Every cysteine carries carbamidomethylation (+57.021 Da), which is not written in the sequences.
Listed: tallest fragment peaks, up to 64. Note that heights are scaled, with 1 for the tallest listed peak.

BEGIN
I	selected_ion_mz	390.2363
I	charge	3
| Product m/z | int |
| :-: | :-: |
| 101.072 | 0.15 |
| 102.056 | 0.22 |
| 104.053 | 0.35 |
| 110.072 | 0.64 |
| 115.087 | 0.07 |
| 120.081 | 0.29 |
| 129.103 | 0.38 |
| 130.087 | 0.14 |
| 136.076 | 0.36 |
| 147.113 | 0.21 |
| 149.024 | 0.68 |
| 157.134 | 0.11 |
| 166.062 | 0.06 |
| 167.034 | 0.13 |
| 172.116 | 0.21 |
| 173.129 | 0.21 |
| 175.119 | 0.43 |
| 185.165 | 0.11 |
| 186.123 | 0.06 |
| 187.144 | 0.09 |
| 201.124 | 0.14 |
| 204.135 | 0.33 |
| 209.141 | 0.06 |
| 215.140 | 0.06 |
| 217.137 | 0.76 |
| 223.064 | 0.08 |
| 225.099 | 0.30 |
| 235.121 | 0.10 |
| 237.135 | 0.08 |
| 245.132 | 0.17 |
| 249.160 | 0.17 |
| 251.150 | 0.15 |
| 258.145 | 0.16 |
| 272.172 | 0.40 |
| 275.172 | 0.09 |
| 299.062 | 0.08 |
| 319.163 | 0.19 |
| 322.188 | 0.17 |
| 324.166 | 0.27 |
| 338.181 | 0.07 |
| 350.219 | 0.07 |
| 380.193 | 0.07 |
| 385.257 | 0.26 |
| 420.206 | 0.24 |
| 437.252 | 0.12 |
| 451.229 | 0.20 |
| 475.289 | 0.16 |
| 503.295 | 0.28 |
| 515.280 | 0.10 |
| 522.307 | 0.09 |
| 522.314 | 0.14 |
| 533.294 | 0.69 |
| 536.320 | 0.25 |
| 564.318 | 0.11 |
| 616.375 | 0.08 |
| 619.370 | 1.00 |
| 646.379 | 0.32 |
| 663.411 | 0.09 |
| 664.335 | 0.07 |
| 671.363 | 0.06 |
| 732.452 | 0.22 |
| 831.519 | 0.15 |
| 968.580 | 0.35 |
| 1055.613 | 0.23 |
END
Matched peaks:
175.119	y1 +R
272.172	y2 +P
385.257	y3 +I
522.314	y4 +H
619.370	y5 +P
732.452	y6 +I
831.519	y7 +V
968.580	y8 +H
1055.613	y9 +S
201.124	b2 +IS
338.181	b3 +H
437.252	b4 +V
173.129	a2
324.166	int. SHV
350.219	int. HVI
110.072	immonium H
Interpretation: ISHVIPHIPR - confident
Theoretical neutral mass: 1167.6877 Da
Mass error: -0.5 ppm
Bonds covered: 9 of 9
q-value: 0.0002
Protein's organism: Trypanosoma brucei
Order taken from the database: none

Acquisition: Sample source (organism): Trypanosoma brucei. Experimental condition: material: cells; time: bloodstream form. The peptides result from digestion with trypsin. The instrument in this experiment was Q Exactive. Fragments with a clear isotope pattern were recalculated as singly charged ions.